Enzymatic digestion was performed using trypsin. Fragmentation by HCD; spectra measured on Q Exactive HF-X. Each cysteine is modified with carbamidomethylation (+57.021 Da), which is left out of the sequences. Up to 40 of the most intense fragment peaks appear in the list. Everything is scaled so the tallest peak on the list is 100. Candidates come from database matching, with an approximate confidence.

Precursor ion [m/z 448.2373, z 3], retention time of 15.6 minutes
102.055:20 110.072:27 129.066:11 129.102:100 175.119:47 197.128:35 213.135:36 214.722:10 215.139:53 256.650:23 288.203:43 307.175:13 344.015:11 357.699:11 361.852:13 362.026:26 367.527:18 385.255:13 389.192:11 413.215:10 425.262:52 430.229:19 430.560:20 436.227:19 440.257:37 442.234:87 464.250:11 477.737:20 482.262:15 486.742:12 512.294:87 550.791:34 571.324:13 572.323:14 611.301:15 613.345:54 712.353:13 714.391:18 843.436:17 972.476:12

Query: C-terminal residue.
R, that is, arginine.

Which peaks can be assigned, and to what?
102.055 = a1; 110.072 = imm H; 175.119 = y1; 213.135 = y3++; 215.139 = a2; 256.650 = y4++; 288.203 = y2; 307.175 = y5++; 357.699 = y6++; 367.527 = y9+++; 413.215 = y7-H2O++; 425.262 = y3; 442.234 = p-H2O+++; 477.737 = y8-H2O++; 482.262 = b4-H2O; 486.742 = y8++; 512.294 = y4; 550.791 = y9++; 611.301 = b5-H2O; 613.345 = y5; 712.353 = b6-H2O; 714.391 = y6; 843.436 = y7; 972.476 = y8

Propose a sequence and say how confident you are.
EIKEETTSHLR
ID confidence: 99%